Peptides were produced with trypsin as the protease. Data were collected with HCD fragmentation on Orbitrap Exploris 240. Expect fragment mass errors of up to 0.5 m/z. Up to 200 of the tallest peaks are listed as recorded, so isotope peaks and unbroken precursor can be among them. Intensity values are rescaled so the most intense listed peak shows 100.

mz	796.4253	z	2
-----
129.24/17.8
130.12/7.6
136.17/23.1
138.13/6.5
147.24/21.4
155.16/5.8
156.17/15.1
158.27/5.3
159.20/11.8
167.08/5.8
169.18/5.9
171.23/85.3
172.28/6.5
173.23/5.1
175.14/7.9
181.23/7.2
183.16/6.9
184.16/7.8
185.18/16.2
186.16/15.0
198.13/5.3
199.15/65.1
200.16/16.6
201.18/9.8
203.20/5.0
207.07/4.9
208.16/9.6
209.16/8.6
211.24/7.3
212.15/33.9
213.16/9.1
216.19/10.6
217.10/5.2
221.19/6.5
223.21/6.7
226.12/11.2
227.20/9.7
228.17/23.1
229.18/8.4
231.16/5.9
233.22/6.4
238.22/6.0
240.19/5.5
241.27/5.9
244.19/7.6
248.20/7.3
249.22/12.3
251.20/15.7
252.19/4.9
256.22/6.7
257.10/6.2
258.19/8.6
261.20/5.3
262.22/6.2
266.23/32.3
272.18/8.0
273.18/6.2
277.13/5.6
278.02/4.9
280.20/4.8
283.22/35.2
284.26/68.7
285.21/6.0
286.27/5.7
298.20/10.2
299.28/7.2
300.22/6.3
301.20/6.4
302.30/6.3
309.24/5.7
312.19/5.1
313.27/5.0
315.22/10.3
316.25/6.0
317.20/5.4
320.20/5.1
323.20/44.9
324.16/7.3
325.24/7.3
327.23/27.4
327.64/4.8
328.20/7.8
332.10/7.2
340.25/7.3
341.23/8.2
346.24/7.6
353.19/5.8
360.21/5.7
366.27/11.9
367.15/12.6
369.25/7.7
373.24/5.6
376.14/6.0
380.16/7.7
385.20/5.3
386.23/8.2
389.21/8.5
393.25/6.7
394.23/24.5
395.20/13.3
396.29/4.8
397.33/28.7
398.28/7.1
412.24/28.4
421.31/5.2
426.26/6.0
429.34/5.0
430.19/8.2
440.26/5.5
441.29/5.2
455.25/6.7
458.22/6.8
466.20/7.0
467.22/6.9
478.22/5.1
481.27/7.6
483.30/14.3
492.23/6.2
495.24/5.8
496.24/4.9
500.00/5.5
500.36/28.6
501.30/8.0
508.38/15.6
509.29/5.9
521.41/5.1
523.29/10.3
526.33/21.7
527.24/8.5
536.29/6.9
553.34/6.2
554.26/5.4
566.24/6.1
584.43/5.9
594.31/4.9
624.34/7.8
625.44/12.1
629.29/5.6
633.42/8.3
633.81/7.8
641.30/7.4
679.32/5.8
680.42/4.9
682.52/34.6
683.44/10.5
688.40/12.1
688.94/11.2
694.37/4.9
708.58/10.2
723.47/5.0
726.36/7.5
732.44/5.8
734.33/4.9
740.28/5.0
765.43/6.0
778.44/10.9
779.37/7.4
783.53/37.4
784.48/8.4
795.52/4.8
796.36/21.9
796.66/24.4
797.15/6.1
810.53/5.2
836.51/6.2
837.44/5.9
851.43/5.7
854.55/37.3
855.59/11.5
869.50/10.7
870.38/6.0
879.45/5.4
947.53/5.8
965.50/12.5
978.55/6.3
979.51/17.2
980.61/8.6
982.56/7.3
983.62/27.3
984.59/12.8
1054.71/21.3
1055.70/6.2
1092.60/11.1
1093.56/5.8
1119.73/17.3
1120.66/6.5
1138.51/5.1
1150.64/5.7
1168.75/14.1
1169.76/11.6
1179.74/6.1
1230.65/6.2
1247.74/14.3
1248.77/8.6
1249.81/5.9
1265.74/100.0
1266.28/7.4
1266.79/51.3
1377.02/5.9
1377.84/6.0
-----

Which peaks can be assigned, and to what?
147.24 y1, 284.26 y2, 397.33 y3, 526.33 y4, 625.44 y5, 682.52 y6, 783.53 y7, 854.55 y8, 983.62 y9, 1054.71 y10, 1168.75 y11, 1265.74 y12, 633.42 y12^2+, 199.15 b2, 327.23 b3, 129.24 y1-H2O, 266.23 y2-H2O, 508.38 y4-H2O, 836.51 y8-H2O, 1150.64 y11-H2O, 1247.74 y12-H2O, 181.23 b2-H2O, 309.24 b3-H2O, 521.41 b5-NH3, 171.23 a2, 398.28 y3 isotope, 527.24 y4 isotope, 683.44 y6 isotope, 784.48 y7 isotope, 855.59 y8 isotope, 984.59 y9 isotope, 1055.70 y10 isotope, 1169.76 y11 isotope, 1248.77 y12-H2O isotope

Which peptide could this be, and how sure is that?
VVQPNAEATGVELHK
Confidence: near certain